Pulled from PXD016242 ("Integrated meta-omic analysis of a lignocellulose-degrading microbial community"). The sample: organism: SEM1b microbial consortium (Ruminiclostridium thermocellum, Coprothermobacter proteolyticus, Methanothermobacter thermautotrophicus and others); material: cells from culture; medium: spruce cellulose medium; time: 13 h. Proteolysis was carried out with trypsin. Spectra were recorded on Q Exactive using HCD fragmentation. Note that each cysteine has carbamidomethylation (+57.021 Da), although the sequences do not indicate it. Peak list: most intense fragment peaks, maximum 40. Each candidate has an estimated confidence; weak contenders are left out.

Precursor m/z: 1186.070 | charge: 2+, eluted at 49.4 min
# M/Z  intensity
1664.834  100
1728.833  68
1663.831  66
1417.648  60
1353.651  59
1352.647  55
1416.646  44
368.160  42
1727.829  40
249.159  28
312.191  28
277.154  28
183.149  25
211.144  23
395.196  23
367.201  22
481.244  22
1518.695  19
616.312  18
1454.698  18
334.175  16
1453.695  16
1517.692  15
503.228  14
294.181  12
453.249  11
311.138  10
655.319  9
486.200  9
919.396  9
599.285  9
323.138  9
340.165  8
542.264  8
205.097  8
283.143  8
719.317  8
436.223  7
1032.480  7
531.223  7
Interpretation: LYFGYPITPASEIAEYM[Oxidation]AYR
Certainty: 90%
Mods: oxidation on M17; Bonds covered: 8 of 19; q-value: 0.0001; Measured neutral mass: 2370.125 Da; Order not shown by the fragments: L1-Y2, F3-G4, P6-I7, P9-E12, A14-E15, Y16-R20
Fragment assignments:
249.159,a2
277.154,b2
294.181,internal PIT-H2O
312.191,internal PIT
368.160,internal YFG
453.249,a4
481.244,b4
531.223,internal YFGY
655.319,y5-CH4SO
719.317,y5
919.396,y7
1032.480,y8
1352.647,y12-CH4SO
1353.651,y12-CH4SO 13C
1416.646,y12
1417.648,y12 13C
1453.695,y13-CH4SO
1454.698,y13-CH4SO 13C
1517.692,y13
1518.695,y13 13C
1663.831,y15-CH4SO
1664.834,y15-CH4SO 13C
1727.829,y15
1728.833,y15 13C